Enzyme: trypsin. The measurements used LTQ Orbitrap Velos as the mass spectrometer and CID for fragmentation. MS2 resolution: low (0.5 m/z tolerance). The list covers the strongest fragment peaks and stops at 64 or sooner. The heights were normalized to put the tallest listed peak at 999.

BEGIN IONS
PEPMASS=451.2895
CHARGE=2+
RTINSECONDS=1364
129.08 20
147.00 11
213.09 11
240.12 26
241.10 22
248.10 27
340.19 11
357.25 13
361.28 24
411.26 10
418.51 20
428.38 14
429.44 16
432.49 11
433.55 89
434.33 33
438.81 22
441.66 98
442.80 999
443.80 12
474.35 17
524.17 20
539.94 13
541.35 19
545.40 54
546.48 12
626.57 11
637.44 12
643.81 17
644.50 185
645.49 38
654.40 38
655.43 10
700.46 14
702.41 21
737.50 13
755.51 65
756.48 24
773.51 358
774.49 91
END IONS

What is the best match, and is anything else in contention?
KEVALLTK
Conf.: 0.99

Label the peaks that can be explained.
248.10 y(2); 361.28 y(3); 545.40 y(5); 644.50 y(6); 773.51 y(7); 654.40 b(6); 240.12 b(2)-H2O; 546.48 y(5)+i; 645.49 y(6)+i; 655.43 b(6)+i; 774.49 y(7)+i

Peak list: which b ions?
b6.

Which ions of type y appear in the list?
y2, y3, y5, y6 and y7.

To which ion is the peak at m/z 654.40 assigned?
It is b(6) at m/z 654.40: the first 6 residues (KEVALL), charge 1+.

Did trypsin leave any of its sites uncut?
The chain stayed uncut after K1, which makes 1.